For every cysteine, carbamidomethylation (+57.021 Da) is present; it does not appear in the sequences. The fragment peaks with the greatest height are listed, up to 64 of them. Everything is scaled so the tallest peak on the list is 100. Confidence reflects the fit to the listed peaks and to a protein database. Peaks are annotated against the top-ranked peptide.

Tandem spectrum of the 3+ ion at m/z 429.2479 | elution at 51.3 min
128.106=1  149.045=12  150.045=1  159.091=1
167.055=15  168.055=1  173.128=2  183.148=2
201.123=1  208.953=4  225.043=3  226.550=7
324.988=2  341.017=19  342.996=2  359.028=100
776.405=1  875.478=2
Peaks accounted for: 776.405 is y6+; 875.478 is y7+ +V; 201.123 is b2+ +VT; 173.128 is a2+
Possible sequences:
  VTPIVDMLNKR (prob. 0.90)
Molecular formula: C56H100N16O16S
Precursor mass error: -0.4 ppm
Share of listed intensity explained: 3%
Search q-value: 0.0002
Precursor neutral mass: 1284.722 Da
Order not fixed by the main ion series: V1-T2, P3-I4, D6-R11

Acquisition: Organism of origin: Fomitopsis pinicola. Proteins were cut into peptides with trypsin. Measurements were performed with Orbitrap Exploris 480 as the instrument.